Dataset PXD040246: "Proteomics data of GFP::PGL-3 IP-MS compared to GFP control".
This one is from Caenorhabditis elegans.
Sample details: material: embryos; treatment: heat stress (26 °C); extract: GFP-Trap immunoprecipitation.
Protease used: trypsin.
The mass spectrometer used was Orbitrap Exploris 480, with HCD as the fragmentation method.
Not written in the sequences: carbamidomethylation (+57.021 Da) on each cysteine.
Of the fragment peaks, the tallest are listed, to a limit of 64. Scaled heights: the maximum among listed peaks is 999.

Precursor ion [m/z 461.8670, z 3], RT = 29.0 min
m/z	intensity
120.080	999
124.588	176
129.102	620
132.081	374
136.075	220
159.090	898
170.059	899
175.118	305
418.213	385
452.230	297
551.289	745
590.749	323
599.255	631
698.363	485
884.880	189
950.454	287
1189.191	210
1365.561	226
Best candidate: WCSDHFVNYR (firm, 99%)
Modified residues: only the fixed ones
Chemical formula: C62H82N18O17S
Order taken from the database: C2-S3, N8-Y9
Labelled peaks: y1 175.118 | y3 452.230 | y4 551.289 | y5 698.363 | y6++ 418.213 | y7 950.454 | y9++ 599.255 | y9-NH3++ 590.749 | immonium F 120.080 | immonium Y 136.075 | immonium W 159.090